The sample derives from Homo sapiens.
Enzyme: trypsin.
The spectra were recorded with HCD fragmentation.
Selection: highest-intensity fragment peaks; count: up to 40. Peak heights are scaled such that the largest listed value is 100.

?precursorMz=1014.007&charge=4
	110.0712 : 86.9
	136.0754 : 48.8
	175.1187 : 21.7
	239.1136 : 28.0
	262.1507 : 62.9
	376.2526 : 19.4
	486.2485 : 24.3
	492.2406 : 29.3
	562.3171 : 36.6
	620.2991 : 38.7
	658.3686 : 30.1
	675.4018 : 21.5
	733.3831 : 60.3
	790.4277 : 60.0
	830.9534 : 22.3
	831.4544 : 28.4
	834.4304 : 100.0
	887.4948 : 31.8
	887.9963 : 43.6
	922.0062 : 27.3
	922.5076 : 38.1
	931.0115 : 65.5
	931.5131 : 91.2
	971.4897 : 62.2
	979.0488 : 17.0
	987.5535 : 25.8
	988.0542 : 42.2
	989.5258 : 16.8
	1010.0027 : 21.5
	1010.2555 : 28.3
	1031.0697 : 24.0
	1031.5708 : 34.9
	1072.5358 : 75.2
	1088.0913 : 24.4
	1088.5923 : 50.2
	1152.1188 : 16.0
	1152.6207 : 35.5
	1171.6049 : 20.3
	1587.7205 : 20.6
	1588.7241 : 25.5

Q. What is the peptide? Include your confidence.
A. (+304.21)-AGELDQALGRPFTLSISNQYGDDEVTHTLQTESR
Confidence: almost certain, 99%
Competing matches: nothing close

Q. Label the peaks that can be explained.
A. immonium H = 110.0712, immonium Y = 136.0754, y1 = 175.1187, TH internal = 239.1136, y2 = 262.1507, b1 = 376.2526, y8^2 = 486.2485, y4 = 492.2406, b3 = 562.3171, y5 = 620.2991, b10^2 = 658.3686, b4 = 675.4018, y6 = 733.3831, b5 = 790.4277, b13^2 = 830.9534, b13^2 13C = 831.4544, y7 = 834.4304, b14^2 = 887.4948, b14^2 13C = 887.9963, b15-H2O^2 = 922.0062, b15-H2O^2 13C = 922.5076, b15^2 = 931.0115, b15^2 13C = 931.5131, y8 = 971.4897, b16^2 = 987.5535, b16^2 13C = 988.0542, b7 = 989.5258, b17^2 = 1031.0697, b17^2 13C = 1031.5708, y9 = 1072.5358, b18^2 = 1088.0913, b18^2 13C = 1088.5923, b19^2 = 1152.1188, b19^2 13C = 1152.6207, y10 = 1171.6049, y14 = 1587.7205, y14 13C = 1588.7241

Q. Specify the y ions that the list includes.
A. y1, y2, y4, y5, y6, y7, y8, y9, y10 and y14.

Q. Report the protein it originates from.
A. Rhotekin (RTKN, Q9BST9), residues 368 to 401.

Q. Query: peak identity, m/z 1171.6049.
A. mz=1171.6049; ion=y10; description=the last 10 residues (VTHTLQTESR), charge 1+